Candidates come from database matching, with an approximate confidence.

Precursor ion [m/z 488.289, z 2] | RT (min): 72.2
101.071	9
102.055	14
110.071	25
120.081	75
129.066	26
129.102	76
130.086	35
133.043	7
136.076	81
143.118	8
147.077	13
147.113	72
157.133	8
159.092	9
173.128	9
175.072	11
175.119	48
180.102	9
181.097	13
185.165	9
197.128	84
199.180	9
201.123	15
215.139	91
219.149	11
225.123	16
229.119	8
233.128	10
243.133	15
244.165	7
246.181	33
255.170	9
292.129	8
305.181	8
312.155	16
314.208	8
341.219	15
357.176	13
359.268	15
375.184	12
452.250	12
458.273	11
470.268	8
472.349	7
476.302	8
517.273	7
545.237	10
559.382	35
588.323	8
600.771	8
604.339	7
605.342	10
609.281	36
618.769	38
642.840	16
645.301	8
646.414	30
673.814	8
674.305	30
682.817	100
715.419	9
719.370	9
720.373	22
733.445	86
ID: EISSSLLVK 99%
Chemical formula: C43H78N10O15
Explained intensity: 37%
Backbone bonds with an ion: 7 of 8
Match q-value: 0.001
Protein match: Nesprin-2 (Syne2, Q6ZWQ0)
Position in protein: 6710-6718
Measured neutral mass: 974.563 Da
Ion assignments:
101.071	9 <none>
102.055	14 <a1>
110.071	25 <none>
120.081	75 <none>
129.066	26 <none>
129.102	76 <y1-H2O>
130.086	35 <y1-NH3>
133.043	7 <none>
136.076	81 <none>
143.118	8 <none>
147.077	13 <none>
147.113	72 <y1>
157.133	8 <none>
159.092	9 <none>
173.128	9 <none>
175.072	11 <none>
175.119	48 <none>
180.102	9 <none>
181.097	13 <none>
185.165	9 <none>
197.128	84 <none>
199.180	9 <none>
201.123	15 <none>
215.139	91 <a2>
219.149	11 <none>
225.123	16 <b2-H2O>
229.119	8 <none>
233.128	10 <none>
243.133	15 <b2>
244.165	7 <none>
246.181	33 <y2>
255.170	9 <none>
292.129	8 <none>
305.181	8 <none>
312.155	16 <b3-H2O>
314.208	8 <internal SLL>
341.219	15 <none>
357.176	13 <none>
359.268	15 <y3>
375.184	12 <none>
452.250	12 <none>
458.273	11 <none>
470.268	8 <none>
472.349	7 <y4>
476.302	8 <none>
517.273	7 <none>
545.237	10 <none>
559.382	35 <y5>
588.323	8 <none>
600.771	8 <none>
604.339	7 <none>
605.342	10 <none>
609.281	36 <none>
618.769	38 <none>
642.840	16 <none>
645.301	8 <none>
646.414	30 <y6>
673.814	8 <none>
674.305	30 <none>
682.817	100 <none>
715.419	9 <none>
719.370	9 <none>
720.373	22 <none>
733.445	86 <y7>

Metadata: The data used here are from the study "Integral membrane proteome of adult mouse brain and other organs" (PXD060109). The sample analysed here came from Mus musculus. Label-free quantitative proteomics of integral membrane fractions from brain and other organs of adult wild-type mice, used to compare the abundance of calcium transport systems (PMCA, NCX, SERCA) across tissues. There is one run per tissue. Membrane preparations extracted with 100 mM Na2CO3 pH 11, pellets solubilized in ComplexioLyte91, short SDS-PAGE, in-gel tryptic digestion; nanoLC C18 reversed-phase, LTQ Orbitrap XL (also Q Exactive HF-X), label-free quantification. Sample conditions: genotype: wild type; material: skeletal muscle; extract: integral membrane fraction (carbonate-extracted); time: adult. The peptides result from digestion with trypsin.